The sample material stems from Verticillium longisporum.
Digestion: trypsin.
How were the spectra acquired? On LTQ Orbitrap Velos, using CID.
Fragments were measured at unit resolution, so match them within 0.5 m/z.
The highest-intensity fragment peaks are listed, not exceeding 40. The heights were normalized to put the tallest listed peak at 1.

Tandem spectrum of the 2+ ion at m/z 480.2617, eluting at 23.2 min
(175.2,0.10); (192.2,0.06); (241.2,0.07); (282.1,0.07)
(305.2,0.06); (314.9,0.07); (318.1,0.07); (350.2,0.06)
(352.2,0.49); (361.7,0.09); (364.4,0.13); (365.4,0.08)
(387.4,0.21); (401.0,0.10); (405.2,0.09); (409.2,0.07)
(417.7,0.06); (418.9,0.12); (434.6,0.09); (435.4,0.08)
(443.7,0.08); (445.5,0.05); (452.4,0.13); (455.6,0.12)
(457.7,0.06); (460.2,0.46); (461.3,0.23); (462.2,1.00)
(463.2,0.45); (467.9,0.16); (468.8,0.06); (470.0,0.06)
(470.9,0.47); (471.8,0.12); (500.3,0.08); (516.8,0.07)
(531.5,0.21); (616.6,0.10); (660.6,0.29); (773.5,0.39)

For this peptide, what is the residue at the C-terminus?
Residue: arginine (R).

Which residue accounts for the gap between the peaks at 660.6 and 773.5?
A residue mass of 113.1, that of leucine or isoleucine (L/I), matches the observed gap of 112.9.

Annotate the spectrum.
y(1)+ = 175.2 | b(3)-H2O+ = 282.1 | y(7)++ = 387.4 | y(4)+ = 460.2 | precursor-H2O++ = 470.9 | b(5)+ = 500.3 | y(5)+ = 531.5 | y(6)+ = 660.6 | y(7)+ = 773.5

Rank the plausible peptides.
VSIEAGEVR (0.99)

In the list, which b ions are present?
b5.

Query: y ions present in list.
y1, y4, y5, y6 and y7.